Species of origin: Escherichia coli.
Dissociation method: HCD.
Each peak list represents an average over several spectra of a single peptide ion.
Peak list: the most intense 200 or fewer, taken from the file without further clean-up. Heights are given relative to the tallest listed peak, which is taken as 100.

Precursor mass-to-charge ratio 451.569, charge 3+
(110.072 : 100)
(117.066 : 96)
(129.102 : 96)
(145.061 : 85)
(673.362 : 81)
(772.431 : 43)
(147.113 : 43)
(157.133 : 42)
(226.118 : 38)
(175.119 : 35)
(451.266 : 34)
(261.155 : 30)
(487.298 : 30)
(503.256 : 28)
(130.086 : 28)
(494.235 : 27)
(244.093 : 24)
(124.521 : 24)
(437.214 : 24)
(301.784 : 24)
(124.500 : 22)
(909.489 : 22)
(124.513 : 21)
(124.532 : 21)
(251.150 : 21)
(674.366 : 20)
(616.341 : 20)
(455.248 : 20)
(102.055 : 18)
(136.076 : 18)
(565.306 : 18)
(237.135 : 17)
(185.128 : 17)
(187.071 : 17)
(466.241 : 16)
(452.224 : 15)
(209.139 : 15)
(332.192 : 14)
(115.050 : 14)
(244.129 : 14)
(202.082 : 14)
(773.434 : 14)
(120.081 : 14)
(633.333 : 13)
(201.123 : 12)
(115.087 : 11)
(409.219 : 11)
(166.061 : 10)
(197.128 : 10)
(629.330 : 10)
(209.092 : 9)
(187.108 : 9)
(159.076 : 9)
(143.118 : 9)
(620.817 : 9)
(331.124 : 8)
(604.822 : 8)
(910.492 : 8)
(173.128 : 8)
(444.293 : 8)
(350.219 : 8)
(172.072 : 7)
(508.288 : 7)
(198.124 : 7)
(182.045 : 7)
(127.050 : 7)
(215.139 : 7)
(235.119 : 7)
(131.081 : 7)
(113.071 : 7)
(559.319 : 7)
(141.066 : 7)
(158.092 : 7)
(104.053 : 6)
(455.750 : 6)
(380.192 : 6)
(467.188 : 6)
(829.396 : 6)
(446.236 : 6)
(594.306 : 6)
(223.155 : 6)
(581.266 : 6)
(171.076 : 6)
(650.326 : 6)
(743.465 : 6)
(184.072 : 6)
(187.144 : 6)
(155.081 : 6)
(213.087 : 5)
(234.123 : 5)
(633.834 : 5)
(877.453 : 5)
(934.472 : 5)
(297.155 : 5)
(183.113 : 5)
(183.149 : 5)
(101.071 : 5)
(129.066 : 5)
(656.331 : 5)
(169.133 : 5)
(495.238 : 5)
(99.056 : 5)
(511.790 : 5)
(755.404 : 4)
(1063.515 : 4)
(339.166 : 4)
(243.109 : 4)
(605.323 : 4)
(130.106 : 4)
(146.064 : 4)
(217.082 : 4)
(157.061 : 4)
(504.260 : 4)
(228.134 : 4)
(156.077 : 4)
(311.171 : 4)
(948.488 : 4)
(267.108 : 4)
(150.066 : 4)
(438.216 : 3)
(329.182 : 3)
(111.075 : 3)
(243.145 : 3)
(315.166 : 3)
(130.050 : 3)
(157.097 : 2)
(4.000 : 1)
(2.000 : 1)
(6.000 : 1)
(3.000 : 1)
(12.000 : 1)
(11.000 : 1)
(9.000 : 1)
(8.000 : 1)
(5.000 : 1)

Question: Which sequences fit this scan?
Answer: SGGEIHVGLGNANK [high, 99%]

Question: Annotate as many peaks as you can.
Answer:
102.055  immonium E
110.072  immonium H
111.075  immonium H M+1
115.050  internal GG
117.066  a2
127.050  b2-H2O
129.102  y1-H2O
130.086  y1-NH3
130.106  y1-H2O M+1
131.081  y2++
145.061  b2
146.064  b2 M+1
147.113  y1
157.097  internal VG
159.076  internal GE-CO
172.072  internal GN
184.072  b3-H2O
187.071  internal GE
202.082  b3
209.139  internal HV-CO
223.155  internal IH-CO
228.134  internal GLG
237.135  internal HV
243.109  internal GNA
243.145  y2-H2O
244.093  internal GGE
244.129  y2-NH3
251.150  internal IH
261.155  y2
315.166  y3-NH3
331.124  b4
332.192  y3
350.219  internal IHV
380.192  internal EIH
437.214  internal GEIH
438.216  internal GEIH M+1
446.236  y4
455.248  y9++
455.750  y9++ M+1
503.256  y5
504.260  y5 M+1
511.790  y10++
581.266  b6
604.822  y12++
605.323  y12++ M+1
616.341  y6
633.333  y13++
633.834  y13++ M+1
656.331  y7-NH3
673.362  y7
674.366  y7 M+1
755.404  y8-NH3
772.431  y8
773.434  y8 M+1
909.489  y9
910.492  y9 M+1

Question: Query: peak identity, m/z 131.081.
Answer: At m/z 131.081 the ion is y2++, which denotes the last 2 residues (NK), charge 2+.